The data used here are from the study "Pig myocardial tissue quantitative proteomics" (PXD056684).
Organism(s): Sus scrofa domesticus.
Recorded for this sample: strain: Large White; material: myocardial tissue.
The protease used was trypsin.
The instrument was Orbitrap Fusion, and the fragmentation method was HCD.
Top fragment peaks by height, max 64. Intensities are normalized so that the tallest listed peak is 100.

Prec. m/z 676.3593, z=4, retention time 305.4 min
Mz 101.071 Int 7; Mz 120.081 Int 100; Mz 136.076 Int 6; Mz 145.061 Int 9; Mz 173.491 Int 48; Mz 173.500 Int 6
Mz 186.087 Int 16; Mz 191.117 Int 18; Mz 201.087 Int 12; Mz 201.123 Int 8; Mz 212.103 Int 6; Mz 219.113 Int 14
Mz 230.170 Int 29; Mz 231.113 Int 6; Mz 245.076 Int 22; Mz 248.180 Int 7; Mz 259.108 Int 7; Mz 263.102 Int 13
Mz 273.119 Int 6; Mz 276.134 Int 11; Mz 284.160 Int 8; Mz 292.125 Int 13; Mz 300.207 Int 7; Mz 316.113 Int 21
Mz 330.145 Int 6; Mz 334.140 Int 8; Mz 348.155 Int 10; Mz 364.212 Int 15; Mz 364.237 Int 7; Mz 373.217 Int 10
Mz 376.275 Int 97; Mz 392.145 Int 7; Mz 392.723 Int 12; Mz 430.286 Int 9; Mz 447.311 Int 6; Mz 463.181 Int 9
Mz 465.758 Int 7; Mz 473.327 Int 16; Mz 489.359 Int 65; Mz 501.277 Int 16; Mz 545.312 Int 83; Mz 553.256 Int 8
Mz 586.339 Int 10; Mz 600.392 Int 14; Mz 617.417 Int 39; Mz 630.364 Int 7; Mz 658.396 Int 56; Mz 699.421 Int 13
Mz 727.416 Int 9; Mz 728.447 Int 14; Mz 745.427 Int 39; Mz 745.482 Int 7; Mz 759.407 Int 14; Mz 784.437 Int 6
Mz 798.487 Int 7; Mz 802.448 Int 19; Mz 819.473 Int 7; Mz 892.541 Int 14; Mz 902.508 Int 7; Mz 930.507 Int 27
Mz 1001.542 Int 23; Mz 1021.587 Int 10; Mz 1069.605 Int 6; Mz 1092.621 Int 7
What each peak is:
376.275	y1
489.359	y2
617.417	y3
745.482	y4
892.541	y5
1021.587	y6
1092.621	y7
430.286	b2
545.312	b3
658.396	b4
745.427	b5
802.448	b6
930.507	b7
1001.542	b8
600.392	y3-NH3
728.447	y4-NH3
727.416	b5-H2O
784.437	b6-H2O
902.508	a7
145.061	int(SG)
186.087	int(GQ)
191.117	int(AF-CO)
201.087	int(EA)
201.123	int(LS)
219.113	int(AF)
245.076	int(DE)
263.102	int(FD)
273.119	int(SGQ)
276.134	int(FQ)
316.113	int(DEA)
330.145	int(EAF-H2O)
334.140	int(AFD)
348.155	int(EAF)
392.145	int(FDE)
463.181	int(AFDE)
101.071	imm Q
120.081	imm F
230.170	intact tag
Putative peptide: (+229.16)-SLDLSGQAFDEAFAEFQQLK(+229.16)
Confidence: 0.99
Other contenders: none in contention
Modifications: a TMT 6/10/11-plex tag on the N-terminus and a TMT 6/10/11-plex tag on K20
Elemental formula: C117[13C]8H190N26[15N]2O38
Precursor error: +2.8 ppm
Share of listed intensity explained: 76%
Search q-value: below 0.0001
Observed mass: 2701.408 Da
Residues whose order the peaks leave open: S1-L2, F9-F13